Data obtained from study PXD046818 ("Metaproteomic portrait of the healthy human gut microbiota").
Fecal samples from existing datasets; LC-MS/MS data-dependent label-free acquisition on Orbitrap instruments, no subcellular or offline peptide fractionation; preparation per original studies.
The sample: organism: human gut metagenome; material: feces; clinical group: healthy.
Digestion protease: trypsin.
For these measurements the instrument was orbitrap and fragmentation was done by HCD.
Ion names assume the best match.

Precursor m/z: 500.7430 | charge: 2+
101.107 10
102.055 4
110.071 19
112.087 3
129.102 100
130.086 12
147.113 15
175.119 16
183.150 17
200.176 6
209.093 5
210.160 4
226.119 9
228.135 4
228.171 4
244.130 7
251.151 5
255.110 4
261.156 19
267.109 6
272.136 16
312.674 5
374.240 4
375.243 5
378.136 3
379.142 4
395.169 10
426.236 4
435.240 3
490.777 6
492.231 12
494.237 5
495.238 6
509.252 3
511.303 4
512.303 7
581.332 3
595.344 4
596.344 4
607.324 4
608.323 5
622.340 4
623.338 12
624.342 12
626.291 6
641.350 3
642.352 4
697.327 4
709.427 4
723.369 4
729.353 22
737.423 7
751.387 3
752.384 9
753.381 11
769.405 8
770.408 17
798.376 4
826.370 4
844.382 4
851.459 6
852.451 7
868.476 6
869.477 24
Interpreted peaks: 175.119 (y1 +R); 729.353 (y6); 844.382 (y7 +D); 272.136 (b2 +RD); 626.291 (b5 +PQE); 697.327 (b6 +A); 826.370 (b7 +E); 255.110 (b2-NH3); 798.376 (a7); 492.231 (parent-NH3^2); 102.055 (imm(E)); 112.087 (imm(R-NH3))
Proposed sequence: RDPQEAER (0.99)
Chemical formula: C39H65N15O16; Error: -1.9 ppm; Explained intensity: 17%